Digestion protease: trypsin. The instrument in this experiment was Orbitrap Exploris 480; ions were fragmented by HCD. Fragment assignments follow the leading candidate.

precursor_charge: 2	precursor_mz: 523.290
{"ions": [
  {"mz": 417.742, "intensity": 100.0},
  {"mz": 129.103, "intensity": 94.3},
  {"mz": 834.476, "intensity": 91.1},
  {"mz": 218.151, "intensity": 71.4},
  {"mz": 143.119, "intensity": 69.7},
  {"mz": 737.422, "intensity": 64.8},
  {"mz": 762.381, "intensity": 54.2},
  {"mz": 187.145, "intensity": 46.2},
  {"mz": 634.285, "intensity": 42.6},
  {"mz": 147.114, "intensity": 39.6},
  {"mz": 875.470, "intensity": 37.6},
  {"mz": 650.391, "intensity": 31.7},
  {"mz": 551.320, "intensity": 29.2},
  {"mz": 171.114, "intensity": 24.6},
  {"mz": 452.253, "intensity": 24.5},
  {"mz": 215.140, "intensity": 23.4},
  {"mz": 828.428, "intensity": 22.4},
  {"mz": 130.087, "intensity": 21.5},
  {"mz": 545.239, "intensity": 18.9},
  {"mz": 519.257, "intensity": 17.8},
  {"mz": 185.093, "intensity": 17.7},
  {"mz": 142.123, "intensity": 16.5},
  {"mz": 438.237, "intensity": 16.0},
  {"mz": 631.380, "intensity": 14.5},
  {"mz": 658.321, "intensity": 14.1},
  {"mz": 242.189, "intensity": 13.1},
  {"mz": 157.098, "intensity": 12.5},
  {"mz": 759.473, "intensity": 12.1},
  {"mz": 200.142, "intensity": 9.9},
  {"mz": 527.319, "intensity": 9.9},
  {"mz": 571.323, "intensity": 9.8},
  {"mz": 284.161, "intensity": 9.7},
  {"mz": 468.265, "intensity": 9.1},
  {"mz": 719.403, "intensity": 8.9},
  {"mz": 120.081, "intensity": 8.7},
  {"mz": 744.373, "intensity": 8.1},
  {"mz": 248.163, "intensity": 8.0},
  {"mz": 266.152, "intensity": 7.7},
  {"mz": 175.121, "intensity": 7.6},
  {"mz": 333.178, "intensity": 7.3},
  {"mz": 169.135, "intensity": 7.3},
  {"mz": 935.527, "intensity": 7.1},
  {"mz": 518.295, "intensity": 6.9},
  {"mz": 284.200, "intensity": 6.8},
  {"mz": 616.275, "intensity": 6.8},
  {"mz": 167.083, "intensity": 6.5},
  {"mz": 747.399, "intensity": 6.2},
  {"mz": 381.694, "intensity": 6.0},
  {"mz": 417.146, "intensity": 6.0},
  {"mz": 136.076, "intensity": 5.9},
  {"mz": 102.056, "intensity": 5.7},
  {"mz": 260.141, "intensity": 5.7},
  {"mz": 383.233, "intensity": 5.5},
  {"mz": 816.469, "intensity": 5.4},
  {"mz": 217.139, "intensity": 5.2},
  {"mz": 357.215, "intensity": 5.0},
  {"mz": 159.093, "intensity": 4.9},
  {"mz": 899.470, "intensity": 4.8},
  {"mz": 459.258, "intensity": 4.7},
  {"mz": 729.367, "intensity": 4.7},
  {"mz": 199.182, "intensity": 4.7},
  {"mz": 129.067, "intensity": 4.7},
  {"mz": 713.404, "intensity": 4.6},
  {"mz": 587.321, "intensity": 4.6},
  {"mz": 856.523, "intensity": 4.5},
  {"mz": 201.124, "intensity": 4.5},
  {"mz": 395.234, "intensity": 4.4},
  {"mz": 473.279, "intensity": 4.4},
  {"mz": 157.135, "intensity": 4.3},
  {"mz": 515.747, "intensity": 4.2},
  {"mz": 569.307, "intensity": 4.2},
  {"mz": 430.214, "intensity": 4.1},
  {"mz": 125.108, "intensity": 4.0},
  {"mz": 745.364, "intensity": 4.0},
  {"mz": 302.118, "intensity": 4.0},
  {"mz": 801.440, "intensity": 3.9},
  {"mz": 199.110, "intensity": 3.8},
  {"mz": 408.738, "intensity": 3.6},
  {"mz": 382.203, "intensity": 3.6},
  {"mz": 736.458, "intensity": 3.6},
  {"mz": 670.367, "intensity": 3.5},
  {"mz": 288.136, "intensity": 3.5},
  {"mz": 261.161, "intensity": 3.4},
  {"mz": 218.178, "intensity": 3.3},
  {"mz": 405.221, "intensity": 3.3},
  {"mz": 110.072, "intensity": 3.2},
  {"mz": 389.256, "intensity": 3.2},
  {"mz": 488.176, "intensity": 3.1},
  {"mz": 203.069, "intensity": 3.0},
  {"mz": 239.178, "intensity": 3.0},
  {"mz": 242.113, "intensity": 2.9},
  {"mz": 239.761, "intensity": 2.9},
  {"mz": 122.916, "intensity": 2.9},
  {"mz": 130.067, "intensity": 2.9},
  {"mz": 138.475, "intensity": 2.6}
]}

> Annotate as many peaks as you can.
y1-H2O at 129.103, y1-NH3 at 130.087, a2 at 143.119, y1 at 147.114, imm. W at 159.093, b2 at 171.114, y2-H2O at 200.142, y2-NH3 at 201.124, y2 at 218.151, b3 at 284.200, y3 at 333.178, internal IKD at 357.215, y6^2+ at 381.694, internal DWD at 417.146, internal KDW at 430.214, y7^2+ at 438.237, internal DWDA at 488.176, y4 at 519.257, b5 at 527.319, internal KDWD at 545.239, y5-H2O at 616.275, y5 at 634.285, b6 at 713.404, y6-H2O at 744.373, y6 at 762.381, b7 at 828.428, y7 at 875.470, b8 at 899.470

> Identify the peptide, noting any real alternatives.
  GIIKDWDAK - 0.99